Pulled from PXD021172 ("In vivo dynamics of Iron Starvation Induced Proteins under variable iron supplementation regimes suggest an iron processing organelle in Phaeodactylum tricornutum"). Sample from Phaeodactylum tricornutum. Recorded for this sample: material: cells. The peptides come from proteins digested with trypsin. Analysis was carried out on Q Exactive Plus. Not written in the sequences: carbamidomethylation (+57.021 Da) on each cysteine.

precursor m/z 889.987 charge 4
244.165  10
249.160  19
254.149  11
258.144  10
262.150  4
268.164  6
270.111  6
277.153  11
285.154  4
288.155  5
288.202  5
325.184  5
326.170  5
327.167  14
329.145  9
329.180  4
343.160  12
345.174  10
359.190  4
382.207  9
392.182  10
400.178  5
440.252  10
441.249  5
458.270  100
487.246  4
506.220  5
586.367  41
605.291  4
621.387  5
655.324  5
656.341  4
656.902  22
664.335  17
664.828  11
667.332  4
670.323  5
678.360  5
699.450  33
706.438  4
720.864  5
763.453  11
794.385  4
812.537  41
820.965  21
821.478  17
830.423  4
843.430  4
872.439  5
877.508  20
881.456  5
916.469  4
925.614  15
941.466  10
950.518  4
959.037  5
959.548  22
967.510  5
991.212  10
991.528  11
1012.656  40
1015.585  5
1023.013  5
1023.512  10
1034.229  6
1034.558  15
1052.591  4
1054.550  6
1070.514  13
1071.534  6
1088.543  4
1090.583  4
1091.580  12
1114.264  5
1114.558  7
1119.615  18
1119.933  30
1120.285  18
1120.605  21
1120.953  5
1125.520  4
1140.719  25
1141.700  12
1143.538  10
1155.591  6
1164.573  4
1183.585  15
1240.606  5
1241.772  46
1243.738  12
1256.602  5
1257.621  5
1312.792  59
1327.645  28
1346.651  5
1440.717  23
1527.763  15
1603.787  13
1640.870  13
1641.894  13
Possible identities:
1. TVSGIESSPVRDDLALYLDNVATQSILLKPVSR - 99%
Modifications: none | Calculated monoisotopic mass: 3555.9148 Da | Share of listed intensity explained: 56% | Backbone bonds with an ion: 19 of 32 | Neutral mass: 3555.919 Da
Annotation: int. LY-28 at 249.16, int. SGI at 258.14, y2 at 262.15, int. LY at 277.15, int. NVA at 285.15, b3 at 288.16, b4-18 at 327.17, int. DNV at 329.15, int. QSI at 329.18, int. LDN at 343.16, b4 at 345.17, int. YLD at 392.18, b5-18 at 440.25, y4-17 at 441.25, y4 at 458.27, int. YLDN at 506.22, y5 at 586.37, y11^2 at 621.39, y12^2 at 656.90, y6 at 699.45, y13^2 at 706.44, y14^2 at 763.45, y7 at 812.54, y15^2 at 820.97, y16^2 at 877.51, y8 at 925.61, y17-17^2 at 950.52, y17^2 at 959.04, y9 at 1012.66, y18^2 at 1015.59, y30^3 at 1090.58, b21-17^2 at 1114.56, y31^3 at 1119.62, y10 at 1140.72, y11 at 1241.77, y12 at 1312.79, b15 at 1527.76, b16 at 1640.87